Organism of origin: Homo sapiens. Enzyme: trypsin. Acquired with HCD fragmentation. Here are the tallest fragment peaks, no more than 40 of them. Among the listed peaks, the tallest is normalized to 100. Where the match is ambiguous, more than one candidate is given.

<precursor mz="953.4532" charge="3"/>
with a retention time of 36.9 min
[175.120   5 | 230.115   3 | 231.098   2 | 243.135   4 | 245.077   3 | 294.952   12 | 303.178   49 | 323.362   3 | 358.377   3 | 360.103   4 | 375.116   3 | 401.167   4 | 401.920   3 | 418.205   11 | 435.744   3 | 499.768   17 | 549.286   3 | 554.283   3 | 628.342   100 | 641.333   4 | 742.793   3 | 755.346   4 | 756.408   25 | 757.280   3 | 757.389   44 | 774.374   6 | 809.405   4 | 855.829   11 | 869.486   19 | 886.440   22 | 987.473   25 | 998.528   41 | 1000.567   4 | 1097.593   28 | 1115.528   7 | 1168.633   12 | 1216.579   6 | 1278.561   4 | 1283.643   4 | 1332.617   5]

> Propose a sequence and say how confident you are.
[Acetyl]-RKETAGALEVADDEDTQTEEPLDQR (confidence 0.95)

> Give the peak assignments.
175.120	y1
230.115	internal TQ
231.098	internal ET
243.135	internal LE
245.077	internal DE
303.178	y2
360.103	internal DDE
401.167	internal VADD
418.205	y3
499.768	b9^2
628.342	b5
756.408	b7
757.389	y6
869.486	b8
886.440	y7
987.473	y8
998.528	b9
1097.593	b10
1115.528	y9
1168.633	b11
1216.579	y10
1283.643	b12

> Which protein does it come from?
Doublecortin domain-containing protein 2B (DCDC2B, A2VCK2), residues 295 to 319.

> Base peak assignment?
Identity of m/z 628.342: b5 - the first 5 residues (RKETA), charge 1+.

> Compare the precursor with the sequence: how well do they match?
Theoretical m/z 953.4477; mass error +5.7 ppm.